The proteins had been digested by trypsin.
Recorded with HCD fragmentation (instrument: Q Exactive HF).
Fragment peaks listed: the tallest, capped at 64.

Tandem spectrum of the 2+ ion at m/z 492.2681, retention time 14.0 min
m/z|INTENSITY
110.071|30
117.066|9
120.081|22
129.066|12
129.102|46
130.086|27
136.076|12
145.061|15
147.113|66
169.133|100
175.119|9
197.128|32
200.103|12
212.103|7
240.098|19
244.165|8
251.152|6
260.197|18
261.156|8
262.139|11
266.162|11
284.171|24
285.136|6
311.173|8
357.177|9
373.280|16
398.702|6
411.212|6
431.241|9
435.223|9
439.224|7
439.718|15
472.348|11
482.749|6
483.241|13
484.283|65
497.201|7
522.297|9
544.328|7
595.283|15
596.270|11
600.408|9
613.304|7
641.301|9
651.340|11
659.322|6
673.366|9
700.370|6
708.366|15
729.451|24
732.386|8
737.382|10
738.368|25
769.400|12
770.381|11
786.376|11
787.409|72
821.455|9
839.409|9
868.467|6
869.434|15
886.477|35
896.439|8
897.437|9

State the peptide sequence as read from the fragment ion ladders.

For the precursor at m/z 492.2681 in charge state 2+, the neutral mass is 982.522 Da.

y series, C-terminal residue first, counted from water plus a proton (19.018):
y1 147.113: +128.095 = K
y2 284.171: +137.058 = H
y3 431.241: +147.070 = F
y4 544.328: +113.087 = L/I
y5 673.366: +129.038 = E
y6 787.409: +114.043 = N
y7 886.477: +99.068 = V
Mass difference, last y ion to MH+: 97.05 = P

From the N-terminus, the b series, with one proton (1.007) as its origin:
b2 197.128: +196.121 = a gap consistent with P + V
b3 311.173: +114.045 = N
b(n) 700.370: +389.197 = a gap, not read here
MH+ less water exceeds the last b ion by 265.15, corresponding to a gap consistent with H + K

Calculated mass 982.524 Da; matched peptide PVNELFHK. Telling L from I takes more than these masses.

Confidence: 0.99
Identified fragments:
  110.071 imm H
  120.081 imm F
  129.102 y1-H2O+
  130.086 y1-NH3+
  147.113 y1+
  169.133 a2+
  197.128 b2+
  266.162 y2-H2O+
  284.171 y2+
  285.136 FH internal
  311.173 b3+
  357.177 NEL internal
  431.241 y3+
  544.328 y4+
  673.366 y5+
  700.370 b6+
  769.400 y6-H2O+
  770.381 y6-NH3+
  787.409 y6+
  868.467 y7-H2O+
  886.477 y7+